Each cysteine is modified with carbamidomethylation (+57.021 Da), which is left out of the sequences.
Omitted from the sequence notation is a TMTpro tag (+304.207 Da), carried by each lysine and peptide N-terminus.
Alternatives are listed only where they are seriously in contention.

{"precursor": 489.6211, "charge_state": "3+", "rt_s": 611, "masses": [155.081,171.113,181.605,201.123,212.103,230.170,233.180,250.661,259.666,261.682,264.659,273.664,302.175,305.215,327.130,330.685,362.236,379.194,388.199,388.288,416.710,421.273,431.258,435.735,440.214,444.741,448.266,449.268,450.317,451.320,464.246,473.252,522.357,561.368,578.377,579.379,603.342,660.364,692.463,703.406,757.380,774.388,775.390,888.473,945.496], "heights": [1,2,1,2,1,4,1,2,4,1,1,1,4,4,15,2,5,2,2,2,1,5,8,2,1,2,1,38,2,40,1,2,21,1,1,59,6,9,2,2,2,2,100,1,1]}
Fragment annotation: {"y1": 451.32, "y2": 522.36, "y2++": 261.68, "y3": 579.38, "y4": 692.46, "b1": 362.24, "b2": 449.27, "b4": 603.34, "b5": 660.36, "b6": 775.39, "b7": 888.47, "b8": 945.50, "y3-H2O": 561.37, "b2-H2O": 431.26, "b6-H2O": 757.38, "a2": 421.27, "int. PG": 155.08, "int. LG": 171.11, "int. PGG": 212.10, "int. PGGD": 327.13, "int. PGGDL": 440.21, "intact tag": 305.22}
Rank 1: GSPGGDLGAK
How sure: near certain, 99%
Mods: only the fixed ones
Chemical formula: C51[13C]14H109N13[15N]4O20
Monoisotopic mass: 1465.8386 Da
Cleavages seen: 8 of 9
Organism: Mus musculus
Observed mass: 1465.841 Da
Order not fixed by the main ion series: P3-G4

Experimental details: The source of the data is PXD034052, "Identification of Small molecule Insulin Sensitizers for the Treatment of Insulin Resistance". Sample origin: Mus musculus. Sample conditions: multiplex: pooled TMTpro-16plex channels of mixed experimental conditions. The peptides result from digestion with trypsin. The measurements used Orbitrap Eclipse as the mass spectrometer and HCD for fragmentation.